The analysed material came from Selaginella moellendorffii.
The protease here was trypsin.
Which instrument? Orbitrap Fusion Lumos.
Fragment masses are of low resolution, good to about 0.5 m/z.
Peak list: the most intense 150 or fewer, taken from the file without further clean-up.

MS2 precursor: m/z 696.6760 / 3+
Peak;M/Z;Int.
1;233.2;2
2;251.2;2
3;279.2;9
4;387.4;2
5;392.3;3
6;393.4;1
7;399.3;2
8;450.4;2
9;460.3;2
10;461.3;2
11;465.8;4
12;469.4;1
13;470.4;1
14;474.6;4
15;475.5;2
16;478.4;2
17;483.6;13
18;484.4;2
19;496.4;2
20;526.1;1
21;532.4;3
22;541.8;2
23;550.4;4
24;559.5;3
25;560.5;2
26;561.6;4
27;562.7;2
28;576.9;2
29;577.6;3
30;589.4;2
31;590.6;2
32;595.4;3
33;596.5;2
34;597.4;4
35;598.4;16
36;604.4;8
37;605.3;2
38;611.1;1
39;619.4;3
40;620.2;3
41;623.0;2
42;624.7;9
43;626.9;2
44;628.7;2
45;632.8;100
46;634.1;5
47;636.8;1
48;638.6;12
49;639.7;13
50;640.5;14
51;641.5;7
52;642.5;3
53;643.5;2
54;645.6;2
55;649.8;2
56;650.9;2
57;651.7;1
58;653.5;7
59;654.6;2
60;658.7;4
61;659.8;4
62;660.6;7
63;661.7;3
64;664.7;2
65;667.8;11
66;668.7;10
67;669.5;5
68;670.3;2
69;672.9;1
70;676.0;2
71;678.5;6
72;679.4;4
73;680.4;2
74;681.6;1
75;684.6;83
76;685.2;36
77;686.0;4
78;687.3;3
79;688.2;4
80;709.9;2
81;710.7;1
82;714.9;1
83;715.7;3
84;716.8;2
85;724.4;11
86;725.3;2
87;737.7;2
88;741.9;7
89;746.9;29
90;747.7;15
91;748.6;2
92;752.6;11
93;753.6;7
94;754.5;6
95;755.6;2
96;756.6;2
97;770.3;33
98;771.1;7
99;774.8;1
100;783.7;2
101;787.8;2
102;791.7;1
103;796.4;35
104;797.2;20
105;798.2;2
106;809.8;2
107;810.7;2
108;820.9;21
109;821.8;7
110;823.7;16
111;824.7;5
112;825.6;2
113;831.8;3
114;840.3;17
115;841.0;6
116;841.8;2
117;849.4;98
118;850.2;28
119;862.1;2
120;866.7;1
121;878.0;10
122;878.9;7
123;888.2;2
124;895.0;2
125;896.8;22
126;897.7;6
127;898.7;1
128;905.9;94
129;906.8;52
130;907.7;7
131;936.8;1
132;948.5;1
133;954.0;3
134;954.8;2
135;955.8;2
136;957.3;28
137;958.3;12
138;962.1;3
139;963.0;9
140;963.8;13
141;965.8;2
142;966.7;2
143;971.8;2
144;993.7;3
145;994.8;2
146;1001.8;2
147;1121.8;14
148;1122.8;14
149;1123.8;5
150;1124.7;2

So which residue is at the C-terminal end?
It is lysine (K).

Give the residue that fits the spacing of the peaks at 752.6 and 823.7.
gap=71.1; residue=alanine (A); residue mass=71.0

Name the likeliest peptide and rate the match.
YDIGTGFGHFGIAVEDVYK
Confidence: near certain, 99%

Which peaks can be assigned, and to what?
752.6 y6+, 823.7 y7+, 639.7 y11++, 667.8 y12++, 770.3 y14++, 820.9 y15++, 849.4 y16++, 905.9 y17++, 963.0 y18++, 279.2 b2+, 251.2 a2+, 824.7 y7+ isotope

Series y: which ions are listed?
y6, y7, y11, y12, y14, y15, y16, y17 and y18.

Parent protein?
Lactoylglutathione lyase (SELMODRAFT_87670, D8R8A0), residues 90 to 108; it is shared, with other genes numbering 1.

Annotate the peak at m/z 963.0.
Identity of m/z 963.0: y18++ - the last 18 residues (DIGTGFGHFGIAVEDVYK), charge 2+.

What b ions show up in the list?
b2.